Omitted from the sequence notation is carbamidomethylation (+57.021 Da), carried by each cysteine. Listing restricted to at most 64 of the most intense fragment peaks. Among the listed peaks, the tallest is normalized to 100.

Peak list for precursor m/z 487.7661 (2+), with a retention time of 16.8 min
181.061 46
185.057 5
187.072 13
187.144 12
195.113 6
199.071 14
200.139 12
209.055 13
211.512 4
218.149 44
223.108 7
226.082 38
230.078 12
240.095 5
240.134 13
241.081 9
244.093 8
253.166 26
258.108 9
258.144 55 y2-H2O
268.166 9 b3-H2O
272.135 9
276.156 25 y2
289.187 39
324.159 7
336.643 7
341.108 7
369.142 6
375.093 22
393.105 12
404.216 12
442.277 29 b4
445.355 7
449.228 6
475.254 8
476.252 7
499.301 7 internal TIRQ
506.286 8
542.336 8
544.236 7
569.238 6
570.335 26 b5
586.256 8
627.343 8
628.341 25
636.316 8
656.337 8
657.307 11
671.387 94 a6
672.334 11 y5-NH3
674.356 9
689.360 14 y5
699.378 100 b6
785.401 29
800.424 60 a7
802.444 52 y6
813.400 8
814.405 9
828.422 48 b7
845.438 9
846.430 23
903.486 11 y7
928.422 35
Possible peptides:
  ATIRQEEK - 99%
Modified residues: none
Precursor mass error: -1.7 ppm
Share of listed intensity explained: 45%
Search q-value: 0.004
Protein's organism: Leishmania mexicana
Cleavage: one end was not made by the enzyme

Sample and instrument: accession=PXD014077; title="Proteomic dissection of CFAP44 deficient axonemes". The biological material was derived from Leishmania mexicana MHOM/GT/2001/U1103. Promastigotes extracted with 1% octylglucoside, then 1M NaCl; flagellar skeletons purified by sucrose gradient centrifugation; FASP tryptic digestion; LC-MS/MS on Q Exactive; label-free quantitation (SINQ). Proteins were proteolysed with trypsin. Fragmentation was carried out by HCD, with Q Exactive as the instrument.